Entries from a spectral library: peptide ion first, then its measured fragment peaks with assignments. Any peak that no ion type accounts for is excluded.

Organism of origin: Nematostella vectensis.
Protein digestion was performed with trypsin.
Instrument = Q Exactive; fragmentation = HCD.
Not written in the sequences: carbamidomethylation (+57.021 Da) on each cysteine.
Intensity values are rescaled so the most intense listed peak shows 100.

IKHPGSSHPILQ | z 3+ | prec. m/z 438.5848
m/z 101.072 (I 10) Imm-Q
m/z 110.072 (I 100) Imm-H
m/z 130.051 (I 51) y1-NH3
m/z 147.077 (I 49) y1
m/z 242.187 (I 11) b2
m/z 260.161 (I 16) y2
m/z 361.235 (I 12) b3-H2O
m/z 379.246 (I 10) b3
m/z 422.726 (I 26) b8^2
m/z 466.208 (I 13) internal PGSSH
m/z 471.253 (I 10) b9^2
m/z 527.796 (I 16) b10^2
m/z 844.444 (I 11) b8
Conf.: high

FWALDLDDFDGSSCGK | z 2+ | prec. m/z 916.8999
m/z 129.103 (I 19) y1-H2O
m/z 159.092 (I 26) Imm-W
m/z 201.124 (I 11) internal LD-CO
m/z 229.120 (I 11) internal LD
m/z 258.125 (I 27) internal WA
m/z 306.161 (I 69) a2
m/z 334.156 (I 100) b2
m/z 364.166 (I 15) y3
m/z 371.210 (I 24) internal WAL
m/z 405.194 (I 70) b3
m/z 451.199 (I 16) y4
m/z 595.252 (I 44) y6
m/z 633.309 (I 11) b5
m/z 710.275 (I 17) y7
m/z 857.350 (I 19) y8
m/z 972.372 (I 19) y9
m/z 1087.404 (I 31) y10
m/z 1200.487 (I 35) y11
m/z 1315.516 (I 49) y12
m/z 1428.602 (I 32) y13
m/z 1499.638 (I 42) y14
Conf.: high